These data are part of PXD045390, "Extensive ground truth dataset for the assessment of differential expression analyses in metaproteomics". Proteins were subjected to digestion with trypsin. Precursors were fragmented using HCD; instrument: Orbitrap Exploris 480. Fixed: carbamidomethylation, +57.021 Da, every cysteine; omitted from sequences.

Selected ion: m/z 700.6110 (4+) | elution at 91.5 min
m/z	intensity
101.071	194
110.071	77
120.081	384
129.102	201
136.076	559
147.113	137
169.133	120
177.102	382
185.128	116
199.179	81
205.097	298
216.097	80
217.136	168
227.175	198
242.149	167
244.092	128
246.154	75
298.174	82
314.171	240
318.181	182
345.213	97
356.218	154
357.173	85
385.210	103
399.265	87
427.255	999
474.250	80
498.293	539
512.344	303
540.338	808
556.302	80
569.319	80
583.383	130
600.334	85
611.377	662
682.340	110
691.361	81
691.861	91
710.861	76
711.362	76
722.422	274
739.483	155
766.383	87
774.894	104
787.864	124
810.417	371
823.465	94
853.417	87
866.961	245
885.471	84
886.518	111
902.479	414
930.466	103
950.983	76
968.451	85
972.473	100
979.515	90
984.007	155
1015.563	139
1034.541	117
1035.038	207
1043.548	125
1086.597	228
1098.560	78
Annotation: 136.076: imm(Y), 902.479: y16++, 120.081: imm(F), 177.102: a2+, 810.417: y14++, 205.097: b2+, 722.422: y6+, 866.961: y15++, 1035.038: y18++ isotope, 129.102: y1-H2O+, 101.071: imm(Q), 318.181: b3+, 984.007: y17++, 147.113: y1+, 1034.541: y18++, 774.894: y13++, 823.465: y7+, 766.383: y13-NH3++, 474.250: y12+++, 1098.560: y19++, 110.071: imm(H), 711.362: y12++ isotope, 710.861: y12++
Best match: GFIQSAQTYALAQGHQQFTPEHVLK 99%
Precursor mass error: +0.3 ppm | Share of listed intensity explained: 39% | Cleavages seen: 13 of 24 | Precursor neutral mass: 2798.415 Da | Order taken from the database: G1-F2, Q4-A6, G14-F18, P20-L24